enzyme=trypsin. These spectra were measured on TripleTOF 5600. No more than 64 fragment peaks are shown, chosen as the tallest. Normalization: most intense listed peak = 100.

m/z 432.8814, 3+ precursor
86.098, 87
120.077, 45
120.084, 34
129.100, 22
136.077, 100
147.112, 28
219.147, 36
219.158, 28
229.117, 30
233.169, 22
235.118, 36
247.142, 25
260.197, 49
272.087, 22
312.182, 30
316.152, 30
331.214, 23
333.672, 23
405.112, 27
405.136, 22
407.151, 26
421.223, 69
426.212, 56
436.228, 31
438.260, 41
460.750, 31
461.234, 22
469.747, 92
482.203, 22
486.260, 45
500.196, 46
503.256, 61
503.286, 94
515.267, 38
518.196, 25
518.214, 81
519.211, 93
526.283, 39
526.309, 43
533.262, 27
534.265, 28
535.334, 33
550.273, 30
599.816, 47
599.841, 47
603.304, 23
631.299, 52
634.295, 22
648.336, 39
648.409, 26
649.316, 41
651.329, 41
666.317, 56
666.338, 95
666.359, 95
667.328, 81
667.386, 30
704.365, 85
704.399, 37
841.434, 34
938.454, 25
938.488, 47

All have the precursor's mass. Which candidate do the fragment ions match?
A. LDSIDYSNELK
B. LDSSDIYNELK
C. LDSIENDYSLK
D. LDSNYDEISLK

Answer: B
b and y ions matched in the spectrum: 5 for A, 9 for B, 4 for C and 4 for D.

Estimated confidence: 99%
Peak annotations: y1 (147.112), y2 (260.197), y4 (503.286), y5 (666.338), y5++ (333.672), b2 (229.117), b3 (316.152), b5 (518.214), b6 (631.299), y4-NH3 (486.260), y5-H2O (648.336), y5-NH3 (649.316), b5-H2O (500.196), a6 (603.304), L/I immonium (86.098), Y immonium (136.077)